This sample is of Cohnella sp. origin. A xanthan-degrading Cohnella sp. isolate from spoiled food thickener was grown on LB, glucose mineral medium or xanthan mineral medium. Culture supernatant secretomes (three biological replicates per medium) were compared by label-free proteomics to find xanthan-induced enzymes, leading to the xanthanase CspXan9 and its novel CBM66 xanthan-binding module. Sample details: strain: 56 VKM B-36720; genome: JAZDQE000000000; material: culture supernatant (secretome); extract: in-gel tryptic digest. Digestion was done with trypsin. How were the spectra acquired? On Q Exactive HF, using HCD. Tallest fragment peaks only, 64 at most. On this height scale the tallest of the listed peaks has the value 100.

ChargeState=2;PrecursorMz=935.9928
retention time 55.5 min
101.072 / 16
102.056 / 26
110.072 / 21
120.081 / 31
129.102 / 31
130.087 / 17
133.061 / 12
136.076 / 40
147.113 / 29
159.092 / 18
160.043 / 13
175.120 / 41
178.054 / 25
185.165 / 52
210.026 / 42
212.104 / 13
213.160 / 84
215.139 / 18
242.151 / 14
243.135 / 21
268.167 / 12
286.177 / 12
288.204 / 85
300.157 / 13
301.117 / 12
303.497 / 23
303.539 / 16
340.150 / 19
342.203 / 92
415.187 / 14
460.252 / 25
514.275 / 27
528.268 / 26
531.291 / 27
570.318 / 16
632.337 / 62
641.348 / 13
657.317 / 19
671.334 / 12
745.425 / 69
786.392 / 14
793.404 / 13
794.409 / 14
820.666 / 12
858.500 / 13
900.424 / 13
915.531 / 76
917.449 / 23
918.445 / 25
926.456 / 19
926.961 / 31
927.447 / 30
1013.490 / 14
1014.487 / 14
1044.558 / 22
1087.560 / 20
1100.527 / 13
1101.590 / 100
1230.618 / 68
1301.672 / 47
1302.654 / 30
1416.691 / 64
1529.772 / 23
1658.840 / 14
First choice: VLEIDAEGEGIITAGDIR
How sure: high, 99%
Mods: none
Chemical formula: C80H135N21O30
Calculated monoisotopic mass: 1869.9684 Da
Mass error: +1.4 ppm
Bond coverage: 15 of 17
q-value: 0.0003
Protein: DNA-directed RNA polymerase subunit alpha (rpoA, A0ABT6TAV5)
Location: 96-113
Peaks accounted for:
101.072 / 16 (n/a)
102.056 / 26 (imm E)
110.072 / 21 (n/a)
120.081 / 31 (n/a)
129.102 / 31 (n/a)
130.087 / 17 (n/a)
133.061 / 12 (n/a)
136.076 / 40 (n/a)
147.113 / 29 (n/a)
159.092 / 18 (n/a)
160.043 / 13 (n/a)
175.120 / 41 (y1)
178.054 / 25 (n/a)
185.165 / 52 (a2)
210.026 / 42 (n/a)
212.104 / 13 (n/a)
213.160 / 84 (b2)
215.139 / 18 (internal-IT)
242.151 / 14 (n/a)
243.135 / 21 (internal-LE)
268.167 / 12 (internal-ITA-H2O)
286.177 / 12 (internal-ITA)
288.204 / 85 (y2)
300.157 / 13 (internal-IDA)
301.117 / 12 (n/a)
303.497 / 23 (n/a)
303.539 / 16 (n/a)
340.150 / 19 (n/a)
342.203 / 92 (b3)
415.187 / 14 (n/a)
460.252 / 25 (y4)
514.275 / 27 (y10-NH3²⁺)
528.268 / 26 (n/a)
531.291 / 27 (y5)
570.318 / 16 (b5)
632.337 / 62 (y6)
641.348 / 13 (b6)
657.317 / 19 (n/a)
671.334 / 12 (n/a)
745.425 / 69 (y7)
786.392 / 14 (n/a)
793.404 / 13 (n/a)
794.409 / 14 (n/a)
820.666 / 12 (n/a)
858.500 / 13 (y8)
900.424 / 13 (n/a)
915.531 / 76 (y9)
917.449 / 23 (n/a)
918.445 / 25 (n/a)
926.456 / 19 (n/a)
926.961 / 31 (n/a)
927.447 / 30 (n/a)
1013.490 / 14 (b10)
1014.487 / 14 (b10 13C)
1044.558 / 22 (y10)
1087.560 / 20 (n/a)
1100.527 / 13 (n/a)
1101.590 / 100 (y11)
1230.618 / 68 (y12)
1301.672 / 47 (y13)
1302.654 / 30 (n/a)
1416.691 / 64 (y14)
1529.772 / 23 (y15)
1658.840 / 14 (y16)